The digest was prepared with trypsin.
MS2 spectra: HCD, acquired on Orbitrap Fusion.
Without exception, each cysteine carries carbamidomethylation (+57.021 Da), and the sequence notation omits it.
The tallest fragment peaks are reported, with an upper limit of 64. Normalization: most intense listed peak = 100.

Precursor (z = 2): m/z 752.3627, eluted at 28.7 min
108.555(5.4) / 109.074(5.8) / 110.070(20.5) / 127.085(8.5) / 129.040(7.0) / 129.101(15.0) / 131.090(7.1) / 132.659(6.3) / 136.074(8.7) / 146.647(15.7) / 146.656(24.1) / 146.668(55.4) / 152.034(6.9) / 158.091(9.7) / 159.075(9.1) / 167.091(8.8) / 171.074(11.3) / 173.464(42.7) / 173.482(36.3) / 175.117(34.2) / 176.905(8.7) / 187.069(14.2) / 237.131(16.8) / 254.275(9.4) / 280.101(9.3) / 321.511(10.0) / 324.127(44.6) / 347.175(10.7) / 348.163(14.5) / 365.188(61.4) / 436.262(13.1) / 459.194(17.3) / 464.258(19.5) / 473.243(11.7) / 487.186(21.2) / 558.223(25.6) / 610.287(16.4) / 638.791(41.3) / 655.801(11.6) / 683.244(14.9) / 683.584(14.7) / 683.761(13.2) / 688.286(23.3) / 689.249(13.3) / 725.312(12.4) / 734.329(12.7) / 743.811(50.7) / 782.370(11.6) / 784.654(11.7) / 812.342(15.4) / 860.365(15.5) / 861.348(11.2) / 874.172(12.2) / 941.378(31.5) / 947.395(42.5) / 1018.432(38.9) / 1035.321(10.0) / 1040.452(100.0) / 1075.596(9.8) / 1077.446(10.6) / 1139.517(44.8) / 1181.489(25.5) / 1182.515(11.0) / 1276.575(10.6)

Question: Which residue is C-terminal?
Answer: Arginine, symbol R.

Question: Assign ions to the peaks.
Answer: 175.117 y(1) +R, 610.287 y(5), 725.312 y(6) +D, 812.342 y(7) +S, 941.378 y(8) +E, 1040.452 y(9) +V, 1139.517 y(10) +V, 1276.575 y(11) +H, 638.791 y(11)^2+, 365.188 b(3) +INH, 464.258 b(4) +V, 158.091 y(1)-NH3, 347.175 b(3)-H2O, 348.163 b(3)-NH3, 436.262 a(4), 110.070 Imm-H, 136.074 Imm-Y

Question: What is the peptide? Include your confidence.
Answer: {"INHVVESDSGQYR": "very high"}

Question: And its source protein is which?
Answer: Basement membrane-specific heparan sulfate proteoglycan core-like protein (ROHU_029862, A0A498LVR7), residues 2542 to 2554; number of other genes with the same peptide: 1.

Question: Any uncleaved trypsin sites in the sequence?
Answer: No.

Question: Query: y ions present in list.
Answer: y1, y5, y6, y7, y8, y9, y10 and y11.

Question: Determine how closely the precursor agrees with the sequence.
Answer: The calculated m/z equals 752.3630; accordingly, the error equals -0.3 ppm.